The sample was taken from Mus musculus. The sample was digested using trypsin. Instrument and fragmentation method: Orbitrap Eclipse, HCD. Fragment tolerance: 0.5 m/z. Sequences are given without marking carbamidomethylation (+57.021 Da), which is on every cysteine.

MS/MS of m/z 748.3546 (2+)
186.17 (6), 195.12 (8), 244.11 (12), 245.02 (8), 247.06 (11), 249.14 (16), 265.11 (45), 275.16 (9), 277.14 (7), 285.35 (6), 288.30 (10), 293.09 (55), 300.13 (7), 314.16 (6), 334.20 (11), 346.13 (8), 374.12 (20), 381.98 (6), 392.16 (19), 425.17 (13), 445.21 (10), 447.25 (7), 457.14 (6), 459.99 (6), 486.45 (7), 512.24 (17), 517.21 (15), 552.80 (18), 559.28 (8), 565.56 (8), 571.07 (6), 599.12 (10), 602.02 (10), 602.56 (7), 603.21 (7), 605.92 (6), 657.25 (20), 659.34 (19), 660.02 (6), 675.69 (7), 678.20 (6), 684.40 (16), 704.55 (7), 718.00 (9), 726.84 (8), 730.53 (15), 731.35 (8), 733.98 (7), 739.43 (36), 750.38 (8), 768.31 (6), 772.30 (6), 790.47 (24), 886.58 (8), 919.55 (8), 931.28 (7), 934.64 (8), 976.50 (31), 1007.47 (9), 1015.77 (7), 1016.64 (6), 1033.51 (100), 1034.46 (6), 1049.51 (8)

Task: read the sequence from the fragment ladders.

With a charge of 2+, the precursor at m/z 748.3546 amounts to 1494.695 Da as a neutral molecule.

The y series goes from the C-terminus, and its starting value is water plus a proton (19.018):
y2 288.30: +269.28 = a mass that would fit L/I + R
y3 425.17: +136.87 = H
y4 512.24: +87.07 = S
y5 659.34: +147.10 = F
y6 790.47: +131.13 = M
y7 919.55: +129.08 = E
y8 976.50: +56.95 = G
y9 1033.51: +57.01 = G
How far from the last y ion to MH+? 462.19 = an unread stretch

b fragments, read from the N-terminus, starting with one proton (1.007):
b2 293.09: +292.08 = a mass that would fit E + Y
b3 392.16: +99.07 = V

The complement of y 1033.51 lies 71.04 from b 392.16: A

From these steps alone: [gap 292.08]VAGGEMFSH[gap 269.28].

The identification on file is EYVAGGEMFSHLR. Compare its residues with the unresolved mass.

- EY: calculated 292.106, observed 292.08
- LR: calculated 269.185, observed 269.28
The peptide's calculated mass is 1494.693 Da.

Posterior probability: 99%
Assigned peaks: 265.11 is a2 | 275.16 is b2-H2O | 288.30 is y2 | 293.09 is b2 | 374.12 is b3-H2O | 392.16 is b3 | 425.17 is y3 | 445.21 is b4-H2O | 512.24 is y4 | 517.21 is y9++ | 552.80 is y10++ | 559.28 is b6-H2O | 659.34 is y5 | 739.43 is precursor-H2O++ | 772.30 is y6-H2O | 790.47 is y6 | 919.55 is y7 | 976.50 is y8 | 1033.51 is y9 | 1034.46 is y9 isotope